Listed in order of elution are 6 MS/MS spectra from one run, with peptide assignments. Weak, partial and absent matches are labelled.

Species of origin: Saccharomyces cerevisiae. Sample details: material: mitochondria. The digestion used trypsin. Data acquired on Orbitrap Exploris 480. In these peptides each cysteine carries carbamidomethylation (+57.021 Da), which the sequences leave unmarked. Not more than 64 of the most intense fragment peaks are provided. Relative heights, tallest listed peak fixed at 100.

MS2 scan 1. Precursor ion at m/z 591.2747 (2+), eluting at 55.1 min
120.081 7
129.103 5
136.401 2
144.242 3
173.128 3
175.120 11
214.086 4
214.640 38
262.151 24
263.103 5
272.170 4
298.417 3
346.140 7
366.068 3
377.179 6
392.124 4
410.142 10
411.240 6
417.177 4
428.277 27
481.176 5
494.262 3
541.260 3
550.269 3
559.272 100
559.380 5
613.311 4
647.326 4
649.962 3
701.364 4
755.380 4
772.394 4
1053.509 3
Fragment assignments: imm F (120.081); y1 (175.120); b2 (263.103); b3-CH4SO (346.140); b3-H2O (392.124); b3 (410.142); y3-NH3 (411.240); b4-CH4SO (417.177); y3 (428.277); b4 (481.176); p-CH4SO^2 (559.272); y5-NH3 (613.311); y6 (701.364); y7-NH3 (755.380); y7 (772.394)
Match: (fo)-SFM(ox)AASDPRR
Reliability: fairly high
Modifications: formylation on the N-terminus and oxidation on M3 | Matched intensity: 63%

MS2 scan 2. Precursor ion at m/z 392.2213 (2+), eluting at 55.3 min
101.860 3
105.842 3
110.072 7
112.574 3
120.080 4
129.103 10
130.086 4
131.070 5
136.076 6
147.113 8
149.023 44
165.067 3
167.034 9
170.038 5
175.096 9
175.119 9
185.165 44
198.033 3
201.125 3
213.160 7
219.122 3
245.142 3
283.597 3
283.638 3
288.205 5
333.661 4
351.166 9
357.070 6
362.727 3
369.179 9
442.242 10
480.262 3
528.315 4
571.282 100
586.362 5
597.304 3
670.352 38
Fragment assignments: y1 (175.119); a2 (185.165); b2 (213.160); y2 (288.205); y4 (442.242); y5 (571.282); y6 (670.352)
Match: LVED(-h2o)GIR
Reliability: fairly high
Modifications: dehydration on D4 | Matched intensity: 53%

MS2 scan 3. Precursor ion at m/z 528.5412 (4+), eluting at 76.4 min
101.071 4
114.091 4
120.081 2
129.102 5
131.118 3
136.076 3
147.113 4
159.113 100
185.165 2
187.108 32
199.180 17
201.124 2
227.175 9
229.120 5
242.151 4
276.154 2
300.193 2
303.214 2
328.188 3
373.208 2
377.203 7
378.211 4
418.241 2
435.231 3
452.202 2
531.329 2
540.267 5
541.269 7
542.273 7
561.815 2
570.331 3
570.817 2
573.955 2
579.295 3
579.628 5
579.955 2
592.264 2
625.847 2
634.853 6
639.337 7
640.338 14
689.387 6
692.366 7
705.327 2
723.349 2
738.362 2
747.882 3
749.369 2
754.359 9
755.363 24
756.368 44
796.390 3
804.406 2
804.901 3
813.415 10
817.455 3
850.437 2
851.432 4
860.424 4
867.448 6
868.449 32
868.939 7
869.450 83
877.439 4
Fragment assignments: none made
Match: unidentified

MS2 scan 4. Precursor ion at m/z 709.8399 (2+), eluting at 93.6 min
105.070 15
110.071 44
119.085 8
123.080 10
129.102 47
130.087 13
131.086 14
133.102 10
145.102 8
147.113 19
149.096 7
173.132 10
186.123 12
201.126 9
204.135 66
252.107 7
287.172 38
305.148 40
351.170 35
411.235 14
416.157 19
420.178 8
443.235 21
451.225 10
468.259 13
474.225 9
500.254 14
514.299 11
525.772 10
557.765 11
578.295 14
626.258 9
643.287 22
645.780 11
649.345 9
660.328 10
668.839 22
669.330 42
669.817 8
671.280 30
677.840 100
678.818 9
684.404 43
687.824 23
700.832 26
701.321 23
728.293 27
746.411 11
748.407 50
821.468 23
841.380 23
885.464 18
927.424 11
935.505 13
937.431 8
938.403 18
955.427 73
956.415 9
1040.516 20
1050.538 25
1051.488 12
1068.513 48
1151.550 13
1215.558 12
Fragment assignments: imm H (110.071); y1-H2O (129.102); y1-NH3 (130.087); y1 (147.113); y2-H2O (186.123); y2 (204.135); internal NH (252.107); y3-CH4SO (287.172); b2 (305.148); y3 (351.170); y8-CH4SO^2 (411.235); b3 (420.178); y8^2 (443.235); y9-CH4SO^2 (468.259); y9^2 (500.254); y5-CH4SO (514.299); y10-CH4SO^2 (525.772); y10^2 (557.765); y5 (578.295); a5 (643.287); b5 (671.280); p-CH4SO^2 (677.840); y7-CH4SO (684.404); p-H2O^2 (700.832); p-NH3^2 (701.321); b6 (728.293); y7 (748.407); y8-CH4SO (821.468); b7 (841.380); y8 (885.464); y9-CH4SO (935.505); b8-H2O (937.431); b8-NH3 (938.403); b8 (955.427); a9 (1040.516); y10-CH4SO (1050.538); b9-NH3 (1051.488); b9 (1068.513); b10-CH4SO (1151.550); b10 (1215.558)
Match: (fo)-YLDNHGLNIM(ox)GK
Reliability: medium

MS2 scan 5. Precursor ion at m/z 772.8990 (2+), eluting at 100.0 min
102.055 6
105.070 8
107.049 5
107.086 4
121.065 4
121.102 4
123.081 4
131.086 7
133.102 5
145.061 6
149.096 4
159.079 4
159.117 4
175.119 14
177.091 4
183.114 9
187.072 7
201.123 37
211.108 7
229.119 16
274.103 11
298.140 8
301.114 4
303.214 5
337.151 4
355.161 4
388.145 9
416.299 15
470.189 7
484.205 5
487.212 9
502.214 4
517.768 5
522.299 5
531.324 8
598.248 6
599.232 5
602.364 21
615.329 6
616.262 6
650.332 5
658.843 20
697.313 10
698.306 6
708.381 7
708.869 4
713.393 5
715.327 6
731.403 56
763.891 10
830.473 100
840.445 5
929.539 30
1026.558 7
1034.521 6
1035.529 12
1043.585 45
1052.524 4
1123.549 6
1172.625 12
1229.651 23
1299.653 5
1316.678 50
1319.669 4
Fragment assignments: a1 (102.055); internal SG (145.061); y1 (175.119); internal GE (187.072); a2 (201.123); b2-H2O (211.108); b2 (229.119); internal SGE (274.103); b3-H2O (298.140); internal GEN (301.114); y2 (303.214); b4-H2O (355.161); internal SGEN (388.145); y3 (416.299); b5-H2O (484.205); b5 (502.214); y9^2 (522.299); y4 (531.324); b6-H2O (598.248); b6-NH3 (599.232); y5 (602.364); y11^2 (615.329); b6 (616.262); y12-NH3^2 (650.332); y12^2 (658.843); b7-H2O (697.313); b7-NH3 (698.306); y13^2 (708.381); y6-H2O (713.393); b7 (715.327); y6 (731.403); p-H2O^2 (763.891); y7 (830.473); y8 (929.539); y9-NH3 (1026.558); y9 (1043.585); y10 (1172.625); y11 (1229.651); y12-NH3 (1299.653); y12 (1316.678)
Match: EVSGENVVEADLKR
Reliability: high
Modifications: none | Matched intensity: 82%

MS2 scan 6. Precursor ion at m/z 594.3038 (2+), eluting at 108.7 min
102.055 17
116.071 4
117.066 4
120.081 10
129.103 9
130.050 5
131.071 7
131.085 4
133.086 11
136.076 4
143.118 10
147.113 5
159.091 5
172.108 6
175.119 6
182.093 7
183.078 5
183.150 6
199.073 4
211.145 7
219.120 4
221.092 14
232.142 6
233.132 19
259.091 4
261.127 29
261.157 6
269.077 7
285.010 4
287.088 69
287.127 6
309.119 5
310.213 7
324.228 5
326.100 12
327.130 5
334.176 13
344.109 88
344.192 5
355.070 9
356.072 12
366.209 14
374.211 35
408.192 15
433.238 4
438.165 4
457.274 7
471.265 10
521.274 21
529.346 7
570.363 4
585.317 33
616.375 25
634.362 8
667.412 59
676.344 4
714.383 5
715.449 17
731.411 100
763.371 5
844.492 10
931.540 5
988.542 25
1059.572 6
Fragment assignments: imm E (102.055); y1-H2O (129.103); a1 (130.050); y1 (147.113); internal IP-CO (183.150); internal IP (211.145); internal LM(ox)-CO (233.132); a2 (259.091); internal LM(ox) (261.127); y2 (261.157); b2-H2O (269.077); b2 (287.088); internal IPL (324.228); b3-H2O (326.100); b3 (344.109); y3-CH4SO (344.192); y6^2 (366.209); internal LLM(ox) (374.211); y3 (408.192); internal PLLM(ox) (471.265); y4 (521.274); y5-CH4SO (570.363); y5 (634.362); y6-CH4SO (667.412); y6-NH3 (714.383); y6 (731.411); y7 (844.492)
Match: (fo)-EEGIPLLM(ox)NK
Reliability: medium